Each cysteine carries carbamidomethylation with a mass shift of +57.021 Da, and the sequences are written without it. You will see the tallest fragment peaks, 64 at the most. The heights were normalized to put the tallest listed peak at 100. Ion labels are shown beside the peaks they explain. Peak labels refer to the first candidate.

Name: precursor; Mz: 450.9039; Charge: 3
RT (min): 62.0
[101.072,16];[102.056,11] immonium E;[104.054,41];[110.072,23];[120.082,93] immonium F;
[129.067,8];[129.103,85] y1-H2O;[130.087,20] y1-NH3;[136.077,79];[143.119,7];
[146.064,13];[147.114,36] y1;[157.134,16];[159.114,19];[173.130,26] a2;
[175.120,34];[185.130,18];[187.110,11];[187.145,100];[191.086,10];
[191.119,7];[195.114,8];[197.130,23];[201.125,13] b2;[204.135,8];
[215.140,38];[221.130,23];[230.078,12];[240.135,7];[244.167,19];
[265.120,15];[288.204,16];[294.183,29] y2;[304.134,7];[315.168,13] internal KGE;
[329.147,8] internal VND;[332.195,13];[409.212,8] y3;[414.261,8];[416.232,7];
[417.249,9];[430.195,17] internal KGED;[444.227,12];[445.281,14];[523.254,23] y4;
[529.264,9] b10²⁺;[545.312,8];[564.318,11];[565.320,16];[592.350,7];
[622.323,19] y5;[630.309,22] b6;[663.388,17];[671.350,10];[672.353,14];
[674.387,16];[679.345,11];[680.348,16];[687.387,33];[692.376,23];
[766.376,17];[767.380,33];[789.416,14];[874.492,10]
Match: SIKGEDVVNDFK (confident)
Calculated monoisotopic mass: 1349.6827 Da
Protein match: Snl1p (SNL1, Q59NB3)
Residues: 49-60
Protein's organism: Candida albicans
Order taken from the database: S1-I2, K3-D6

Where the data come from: The sample originates from Candida albicans. The sample: material: isolated mitochondria; extract: FASP trypsin digest. Enzyme: trypsin. Tandem mass spectra were obtained on LTQ Orbitrap Elite by means of HCD fragmentation.